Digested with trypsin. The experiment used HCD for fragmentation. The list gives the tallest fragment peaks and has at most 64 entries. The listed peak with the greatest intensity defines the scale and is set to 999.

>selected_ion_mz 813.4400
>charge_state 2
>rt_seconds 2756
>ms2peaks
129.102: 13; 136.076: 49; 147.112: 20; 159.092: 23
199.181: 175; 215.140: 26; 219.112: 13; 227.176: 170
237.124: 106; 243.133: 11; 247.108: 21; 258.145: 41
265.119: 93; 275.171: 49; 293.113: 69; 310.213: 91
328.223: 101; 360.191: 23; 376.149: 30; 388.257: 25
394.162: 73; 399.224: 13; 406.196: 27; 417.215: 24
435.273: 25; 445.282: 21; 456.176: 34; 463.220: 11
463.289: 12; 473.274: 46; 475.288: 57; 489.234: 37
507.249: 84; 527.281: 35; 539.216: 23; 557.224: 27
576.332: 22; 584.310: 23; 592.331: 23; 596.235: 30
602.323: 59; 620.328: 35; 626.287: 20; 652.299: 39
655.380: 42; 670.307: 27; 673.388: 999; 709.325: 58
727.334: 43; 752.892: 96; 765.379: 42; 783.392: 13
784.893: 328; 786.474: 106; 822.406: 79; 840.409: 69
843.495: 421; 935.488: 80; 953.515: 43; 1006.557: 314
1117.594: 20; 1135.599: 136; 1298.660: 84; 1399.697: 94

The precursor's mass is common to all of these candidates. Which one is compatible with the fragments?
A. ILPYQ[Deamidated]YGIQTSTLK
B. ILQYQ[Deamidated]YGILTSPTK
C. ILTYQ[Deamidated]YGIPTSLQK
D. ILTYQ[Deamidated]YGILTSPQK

Candidate C, ILTYQ[Deamidated]YGIPTSLQK.

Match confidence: good, 90%
What each peak is: 129.102 -> y1-H2O, 136.076 -> imm(Y), 147.112 -> y1, 199.181 -> a2, 215.140 -> internal-LT, 227.176 -> b2, 237.124 -> internal-TY-CO, 247.108 -> internal-TY-H2O, 258.145 -> y2-NH3, 265.119 -> internal-TY, 275.171 -> y2, 293.113 -> internal-YQ[Deamidated], 310.213 -> b3-H2O, 328.223 -> b3, 376.149 -> internal-TYQ[Deamidated]-H2O, 388.257 -> y3, 394.162 -> internal-TYQ[Deamidated], 399.224 -> internal-IPTS, 456.176 -> internal-YQ[Deamidated]Y, 463.220 -> internal-Q[Deamidated]YGI, 473.274 -> b4-H2O, 475.288 -> y4, 507.249 -> internal-LTYQ[Deamidated], 527.281 -> internal-PTSLQ, 557.224 -> internal-TYQ[Deamidated]Y, 576.332 -> y5, 592.331 -> a5, 602.323 -> b5-H2O, 620.328 -> b5, 655.380 -> y6-H2O, 673.388 -> y6, 765.379 -> b6-H2O, 783.392 -> b6, 786.474 -> y7, 822.406 -> b7-H2O, 840.409 -> b7, 843.495 -> y8, 935.488 -> b8-H2O, 1006.557 -> y9, 1117.594 -> y10-H2O, 1135.599 -> y10, 1298.660 -> y11, 1399.697 -> y12